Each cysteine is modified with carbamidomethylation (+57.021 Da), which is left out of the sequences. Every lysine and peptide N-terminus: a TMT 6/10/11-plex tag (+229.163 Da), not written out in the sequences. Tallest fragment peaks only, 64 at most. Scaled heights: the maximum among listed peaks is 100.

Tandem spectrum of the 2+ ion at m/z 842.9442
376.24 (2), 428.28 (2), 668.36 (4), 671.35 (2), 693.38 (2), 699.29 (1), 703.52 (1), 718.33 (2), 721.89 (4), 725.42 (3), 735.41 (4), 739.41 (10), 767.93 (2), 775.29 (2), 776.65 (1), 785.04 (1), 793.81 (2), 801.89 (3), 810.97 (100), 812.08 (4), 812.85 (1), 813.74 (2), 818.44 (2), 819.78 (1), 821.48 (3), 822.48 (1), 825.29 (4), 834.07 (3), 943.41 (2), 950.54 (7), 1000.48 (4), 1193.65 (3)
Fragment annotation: {"y1 +K": 376.24, "y7": 950.54, "y9 +QD": 1193.65, "b4": 735.41, "b4-NH3": 718.33, "parent-H2O 2+": 834.07}
Candidates:
  M[Oxidation]DQDSLSSSLK	strong
Modified residues: oxidation on M1; Formula: C64[13C]8H123N15[15N]2O26S; Calculated mass: 1683.8755 Da; Mass error: -1.0 ppm; Intensity explained: 11%; Protein's organism: Homo sapiens; Measured neutral mass: 1683.874 Da; Residues the ladder does not order: M1-D2, Q3-D4, S5-L10

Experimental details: The sample is from Homo sapiens. Conditions of this sample: fraction: 2. Protein cleavage by trypsin. Note that the data were acquired on Orbitrap Fusion Lumos with CID fragmentation. Fragment tolerance: 0.5 m/z.